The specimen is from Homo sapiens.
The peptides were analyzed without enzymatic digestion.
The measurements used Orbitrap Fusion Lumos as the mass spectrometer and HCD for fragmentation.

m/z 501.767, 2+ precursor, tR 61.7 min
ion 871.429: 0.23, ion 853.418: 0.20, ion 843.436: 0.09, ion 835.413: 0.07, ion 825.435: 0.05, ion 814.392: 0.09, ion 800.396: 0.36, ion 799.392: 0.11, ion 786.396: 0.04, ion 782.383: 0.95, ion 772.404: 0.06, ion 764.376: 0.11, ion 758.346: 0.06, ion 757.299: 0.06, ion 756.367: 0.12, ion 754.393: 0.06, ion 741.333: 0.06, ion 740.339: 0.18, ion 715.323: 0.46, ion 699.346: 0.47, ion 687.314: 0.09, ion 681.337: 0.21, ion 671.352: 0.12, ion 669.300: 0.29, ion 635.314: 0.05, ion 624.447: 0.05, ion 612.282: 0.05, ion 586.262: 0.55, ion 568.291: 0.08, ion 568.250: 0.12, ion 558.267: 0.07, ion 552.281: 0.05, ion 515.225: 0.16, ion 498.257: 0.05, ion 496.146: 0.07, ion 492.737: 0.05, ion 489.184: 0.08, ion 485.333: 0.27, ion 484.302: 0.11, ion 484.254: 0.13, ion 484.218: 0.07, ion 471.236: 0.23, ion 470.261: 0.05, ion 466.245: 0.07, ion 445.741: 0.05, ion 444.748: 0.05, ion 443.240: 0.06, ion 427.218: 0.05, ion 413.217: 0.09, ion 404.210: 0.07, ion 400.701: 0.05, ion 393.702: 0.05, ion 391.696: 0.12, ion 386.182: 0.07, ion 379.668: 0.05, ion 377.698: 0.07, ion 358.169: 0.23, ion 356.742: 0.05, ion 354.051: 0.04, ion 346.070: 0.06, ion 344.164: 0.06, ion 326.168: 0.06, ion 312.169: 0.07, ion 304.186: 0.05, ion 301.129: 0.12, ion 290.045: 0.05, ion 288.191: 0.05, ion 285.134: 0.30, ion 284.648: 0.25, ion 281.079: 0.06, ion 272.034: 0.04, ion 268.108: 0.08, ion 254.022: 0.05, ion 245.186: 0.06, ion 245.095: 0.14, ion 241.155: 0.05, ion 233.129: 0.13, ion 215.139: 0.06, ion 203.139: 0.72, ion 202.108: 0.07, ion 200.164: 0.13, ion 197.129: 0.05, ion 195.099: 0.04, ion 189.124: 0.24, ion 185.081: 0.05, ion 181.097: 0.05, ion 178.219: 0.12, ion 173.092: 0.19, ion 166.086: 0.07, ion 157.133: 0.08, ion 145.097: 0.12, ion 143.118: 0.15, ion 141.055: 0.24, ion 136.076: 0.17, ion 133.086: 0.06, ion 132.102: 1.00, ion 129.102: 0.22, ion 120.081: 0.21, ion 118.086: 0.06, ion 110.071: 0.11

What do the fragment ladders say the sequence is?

The precursor appears at m/z 501.767 with charge 2+; its neutral mass is 1001.519 Da.

We read the y series from the C-terminus, starting from water plus a proton (19.018):
y1 132.102: +113.084 = L/I
y2 203.139: +71.037 = A
y3 304.186: +101.047 = T
Spacing between the final y ion and MH+: 698.34 = a gap (residues unknown)

Take a proton (1.007) as the start and read the b series from the N-terminus:
b2 285.134: +284.127 = a gap (could be F + H, in either order)
b3 386.182: +101.048 = T
b4 515.225: +129.043 = E
b5 586.262: +71.037 = A
b6 699.346: +113.084 = L/I
b7 800.396: +101.050 = T
b8 871.429: +71.033 = A
From: last b ion; to: whole peptide (MH+ - H2O); difference: 113.09 = L/I

So far the sequence reads <284.127>TEALTAL, with masses in place of the unread parts. Read L as L or I.

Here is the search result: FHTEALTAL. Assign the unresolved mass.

284.127: FH, 284.127 by calculation
Total: 1001.518 Da calculated, 1001.519 Da from the precursor.

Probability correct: 0.99
Fragment matches: 110.071: Imm-H, 120.081: Imm-F, 132.102: y_1, 145.097: internal TA-CO, 173.092: internal TA, 197.129: internal LT-H2O, 203.139: y_2, 215.139: internal LT, 285.134: b_2, 304.186: y_3, 386.182: b_3, 391.696: b_7-H2O++, 400.701: b_7++, 427.218: b_8-H2O++, 515.225: b_4, 558.267: a_5, 568.250: b_5-H2O, 586.262: b_5, 671.352: a_6, 681.337: b_6-H2O, 699.346: b_6, 772.404: a_7, 782.383: b_7-H2O, 800.396: b_7, 843.436: a_8, 853.418: b_8-H2O, 871.429: b_8